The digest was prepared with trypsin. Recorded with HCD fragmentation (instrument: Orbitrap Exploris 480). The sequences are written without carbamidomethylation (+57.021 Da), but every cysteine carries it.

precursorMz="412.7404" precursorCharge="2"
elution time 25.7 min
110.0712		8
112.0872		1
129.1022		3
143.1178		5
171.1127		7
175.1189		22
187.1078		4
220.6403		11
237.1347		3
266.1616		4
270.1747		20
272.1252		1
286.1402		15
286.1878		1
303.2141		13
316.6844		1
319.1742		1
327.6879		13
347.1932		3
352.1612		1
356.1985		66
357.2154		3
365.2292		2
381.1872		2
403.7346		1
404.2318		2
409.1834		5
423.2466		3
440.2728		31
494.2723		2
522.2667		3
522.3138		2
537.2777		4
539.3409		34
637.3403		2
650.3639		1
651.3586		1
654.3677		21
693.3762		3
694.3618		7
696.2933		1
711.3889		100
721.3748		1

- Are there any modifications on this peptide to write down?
  No.

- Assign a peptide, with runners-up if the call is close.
  IGDVHKR - very high, 99%

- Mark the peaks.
  711.3889 is y6; 356.1985 is y6^2; 539.3409 is y4; 440.2728 is y3; 175.1189 is y1; 654.3677 is y5; 270.1747 is y4^2; 286.1402 is b3; 303.2141 is y2; 327.6879 is y5^2; 110.0712 is immonium H; 171.1127 is b2; 694.3618 is y6-NH3; 143.1178 is a2; 409.1834 is internal GDVH; 266.1616 is internal HK; 347.1932 is y6-H2O^2; 693.3762 is y6-H2O; 423.2466 is y3-NH3; 522.2667 is b5; 237.1347 is internal VH; 522.3138 is y4-NH3; 494.2723 is a5; 637.3403 is y5-NH3; 404.2318 is prec-NH3^2; 365.2292 is internal VHK; 650.3639 is b6; 352.1612 is internal DVH; 286.1878 is y2-NH3; 272.1252 is internal GDV; 403.7346 is prec-H2O^2; 112.0872 is immonium R-NH3; 319.1742 is y5-NH3^2

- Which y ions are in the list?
  y1, y2, y3, y4, y5 and y6.